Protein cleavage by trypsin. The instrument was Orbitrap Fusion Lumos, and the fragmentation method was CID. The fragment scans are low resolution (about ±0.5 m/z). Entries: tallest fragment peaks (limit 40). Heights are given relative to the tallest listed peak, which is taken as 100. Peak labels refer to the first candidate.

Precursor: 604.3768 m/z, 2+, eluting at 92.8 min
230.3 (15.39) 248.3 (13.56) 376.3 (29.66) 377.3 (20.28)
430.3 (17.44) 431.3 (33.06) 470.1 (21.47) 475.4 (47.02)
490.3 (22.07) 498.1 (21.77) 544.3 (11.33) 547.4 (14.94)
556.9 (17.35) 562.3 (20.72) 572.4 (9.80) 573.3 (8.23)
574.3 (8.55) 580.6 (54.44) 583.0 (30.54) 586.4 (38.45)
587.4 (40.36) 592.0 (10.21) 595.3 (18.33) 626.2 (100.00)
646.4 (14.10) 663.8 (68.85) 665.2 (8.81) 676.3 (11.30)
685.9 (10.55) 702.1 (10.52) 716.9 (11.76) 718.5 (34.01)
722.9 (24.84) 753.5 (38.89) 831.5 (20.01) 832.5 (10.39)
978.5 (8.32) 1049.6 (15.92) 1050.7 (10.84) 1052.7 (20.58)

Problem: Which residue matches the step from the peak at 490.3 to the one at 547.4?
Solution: That is a gap of 57.1, so it matches glycine (G) (residue mass 57.0).

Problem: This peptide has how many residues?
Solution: Residues: 7.

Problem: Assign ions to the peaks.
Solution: y1 +K(tmt) (376.3) | y3 +GE (562.3) | y5 +GV (718.5) | y6 +L (831.5) | b2 +(tmt)-FL (490.3) | b3 +G (547.4) | b4 +V (646.4) | y3-H2O (544.3) | precursor-H2O^2 (595.3)

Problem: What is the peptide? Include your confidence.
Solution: (tmt)-FLGVGEK(tmt)
Posterior probability: 98%
Other contenders: -